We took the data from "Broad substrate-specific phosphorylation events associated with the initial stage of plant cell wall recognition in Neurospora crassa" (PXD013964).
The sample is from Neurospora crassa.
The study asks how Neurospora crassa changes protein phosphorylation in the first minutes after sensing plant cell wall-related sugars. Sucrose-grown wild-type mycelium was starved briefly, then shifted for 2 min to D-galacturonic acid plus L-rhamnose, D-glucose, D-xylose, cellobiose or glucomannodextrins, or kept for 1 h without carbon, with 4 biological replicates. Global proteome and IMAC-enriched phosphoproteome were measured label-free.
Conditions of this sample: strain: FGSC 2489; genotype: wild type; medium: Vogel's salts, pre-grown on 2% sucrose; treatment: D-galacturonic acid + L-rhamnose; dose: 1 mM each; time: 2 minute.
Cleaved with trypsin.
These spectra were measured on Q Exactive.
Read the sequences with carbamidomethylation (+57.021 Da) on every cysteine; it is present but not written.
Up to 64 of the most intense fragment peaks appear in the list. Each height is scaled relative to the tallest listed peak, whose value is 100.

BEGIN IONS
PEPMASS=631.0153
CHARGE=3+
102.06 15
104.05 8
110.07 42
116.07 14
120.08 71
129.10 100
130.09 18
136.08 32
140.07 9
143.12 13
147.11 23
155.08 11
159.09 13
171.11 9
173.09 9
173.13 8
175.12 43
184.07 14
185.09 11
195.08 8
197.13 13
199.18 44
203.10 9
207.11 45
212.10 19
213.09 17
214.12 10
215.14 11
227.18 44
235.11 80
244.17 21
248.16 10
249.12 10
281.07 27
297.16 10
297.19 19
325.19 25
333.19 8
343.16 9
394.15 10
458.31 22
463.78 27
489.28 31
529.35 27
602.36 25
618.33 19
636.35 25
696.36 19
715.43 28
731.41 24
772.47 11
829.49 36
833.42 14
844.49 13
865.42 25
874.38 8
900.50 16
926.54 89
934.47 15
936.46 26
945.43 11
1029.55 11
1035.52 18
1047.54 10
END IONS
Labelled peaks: [(102.06, "immonium E"), (110.07, "immonium H"), (116.07, "y2-NH3++"), (120.08, "immonium F"), (129.10, "y1-H2O"), (130.09, "y1-NH3"), (147.11, "y1"), (214.12, "internal GGV"), (248.16, "y2"), (343.16, "internal EGGV"), (618.33, "b6"), (696.36, "y6"), (731.41, "b7"), (833.42, "y7"), (844.49, "b8"), (934.47, "y8"), (1029.55, "y9-H2O"), (1047.54, "y9")]
Proposed peptide: KFEGGVIIITHSAE(+14.02)FTK (probable, 85%)
Modified residues: methylation on E14
Molecular formula: C88H139N21O25
Calculated monoisotopic mass: 1890.0251 Da
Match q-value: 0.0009
From protein: Elongation factor 3 (NCU07922, Q7S9Z6)
Location: 953-969
Protein's organism: Neurospora crassa